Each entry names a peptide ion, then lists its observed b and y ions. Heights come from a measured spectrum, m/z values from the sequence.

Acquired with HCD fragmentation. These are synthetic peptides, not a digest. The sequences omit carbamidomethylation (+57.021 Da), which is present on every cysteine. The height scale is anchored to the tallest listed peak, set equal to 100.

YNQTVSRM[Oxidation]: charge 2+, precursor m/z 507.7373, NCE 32
166.053:17.00 [y1]
278.114:40.99 [b2]
322.154:9.00 [y2]
406.172:12.00 [b3]
409.186:77.98 [y3]
507.220:24.00 [b4]
508.255:79.98 [y4]
609.302:98.00 [y5]
737.361:100.00 [y6]
851.404:24.00 [y7]

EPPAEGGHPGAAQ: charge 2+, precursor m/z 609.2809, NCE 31
147.076:26.00 [y1]
218.114:13.00 [y2]
227.103:11.00 [b2]
443.225:75.00 [y5]
496.233:68.99 [y11^2]
544.760:25.00 [y12^2]
580.284:3.00 [y6]
637.305:8.00 [y7]
694.327:81.01 [y8]
823.369:38.99 [y9]
894.406:30.00 [y10]
991.459:100.00 [y11]

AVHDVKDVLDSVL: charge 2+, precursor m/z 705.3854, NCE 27
132.102:16.00 [y1]
171.113:4.00 [b2]
231.170:23.00 [y2]
308.172:25.00 [b3]
318.202:5.00 [y3]
423.199:16.00 [b4]
432.732:9.00 [b8^2]
433.229:5.00 [y4]
489.274:17.00 [b9^2]
522.267:23.00 [b5]
546.788:39.99 [b10^2]
551.803:2.00 [y10^2]
590.304:100.00 [b11^2]
620.333:56.98 [y11^2]
639.838:100.00 [b12^2]
650.362:4.00 [b6]
765.389:11.00 [b7]
864.457:26.00 [b8]
888.504:5.00 [y8]
977.541:26.00 [b9]
987.572:4.00 [y9]
1102.599:16.00 [y10]
1179.600:26.00 [b11]
1239.658:4.00 [y11]

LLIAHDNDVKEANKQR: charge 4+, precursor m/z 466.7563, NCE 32
175.119:9.00 [y1]
227.175:29.00 [b2]
273.161:1.00 [y4^2]
303.178:8.00 [y2]
308.680:5.00 [y5^2]
324.858:5.00 [y8^3]
373.201:7.00 [y6^2]
431.272:7.00 [y3]
437.249:23.00 [y7^2]
485.243:100.00 [y12^3]
486.783:54.98 [y8^2]
508.922:72.02 [y13^3]
544.296:4.00 [y9^2]
545.315:14.00 [y4]
546.617:56.01 [y14^3]
584.311:25.00 [y15^3]
601.318:14.00 [y10^2]
616.353:29.00 [y5]
658.831:48.00 [y11^2]
727.361:42.99 [y12^2]
745.395:41.99 [y6]
762.879:48.00 [y13^2]
819.421:3.00 [y14^2]
873.490:12.00 [y7]
892.452:2.00 [b8]
972.559:3.00 [y8]
1201.628:2.00 [y10]
1316.655:2.00 [y11]

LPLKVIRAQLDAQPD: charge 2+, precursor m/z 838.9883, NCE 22
211.144:1.00 [b2]
231.098:28.00 [y2]
359.156:3.00 [y3]
430.193:2.00 [y4]
452.323:2.00 [b4]
545.220:1.00 [y5]
551.392:2.00 [b5]
624.395:4.00 [b11^2]
658.304:1.00 [y6]
659.914:3.00 [b12^2]
664.476:2.00 [b6]
723.943:100.00 [b13^2]
733.920:1.00 [y13^2]
772.470:5.00 [b14^2]
782.446:3.00 [y14^2]
786.363:1.00 [y7]
820.577:2.00 [b7]
857.400:1.00 [y8]
891.614:1.00 [b8]
1013.501:2.00 [y9]
1019.672:3.00 [b9]
1126.585:2.00 [y10]
1132.756:3.00 [b10]
1225.654:2.00 [y11]
1247.783:4.00 [b11]
1318.821:4.00 [b12]
1446.879:13.00 [b13]

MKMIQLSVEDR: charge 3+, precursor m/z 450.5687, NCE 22
175.119:6.00 [y1]
259.632:9.00 [y4^2]
260.143:5.00 [b2]
290.146:11.00 [y2]
303.148:12.00 [y5^2]
316.667:17.00 [b5^2]
359.690:7.00 [y6^2]
373.209:10.00 [b6^2]
391.183:4.00 [b3]
416.725:9.00 [b7^2]
419.188:54.98 [y3]
423.719:3.00 [y7^2]
504.267:6.00 [b4]
518.257:62.99 [y4]
605.289:100.00 [y5]
609.829:24.00 [y10^2]
632.326:30.00 [b5]
718.373:36.01 [y6]
745.410:10.00 [b6]
832.442:6.00 [b7]
846.432:2.00 [y7]

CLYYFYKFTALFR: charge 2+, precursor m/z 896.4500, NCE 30
175.119:11.00 [y1]
274.122:91.02 [b2]
322.187:6.00 [y2]
437.185:98.00 [b3]
441.763:5.00 [y7^2]
506.309:10.00 [y4]
596.829:9.00 [y9^2]
600.249:13.00 [b4]
607.356:17.00 [y5]
678.361:28.00 [y10^2]
747.317:9.00 [b5]
754.425:46.00 [y6]
759.893:42.99 [y11^2]
882.520:54.98 [y7]
1045.583:87.01 [y8]
1185.544:6.00 [b8]
1192.651:100.00 [y9]
1355.715:56.01 [y10]
1518.778:56.98 [y11]

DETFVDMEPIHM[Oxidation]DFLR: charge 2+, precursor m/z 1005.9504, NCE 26
175.119:8.16 [y1]
245.077:9.19 [b2]
288.203:2.04 [y2]
346.124:24.49 [b3]
435.271:17.35 [y3]
493.193:21.42 [b4]
522.768:4.08 [y8^2]
550.298:4.08 [y4]
592.261:15.31 [b5]
652.810:11.22 [y10^2]
697.334:10.21 [y5]
707.288:19.38 [b6]
710.323:16.32 [y11^2]
759.858:18.37 [y12^2]
833.392:20.41 [y13^2]
834.393:19.38 [y6]
838.329:11.22 [b7]
883.916:24.49 [y14^2]
948.437:13.27 [y15^2]
967.371:15.31 [b8]
1044.530:100.00 [y8]
1173.572:21.42 [y9]
1304.613:17.35 [y10]
1419.640:28.56 [y11]
1518.708:4.08 [y12]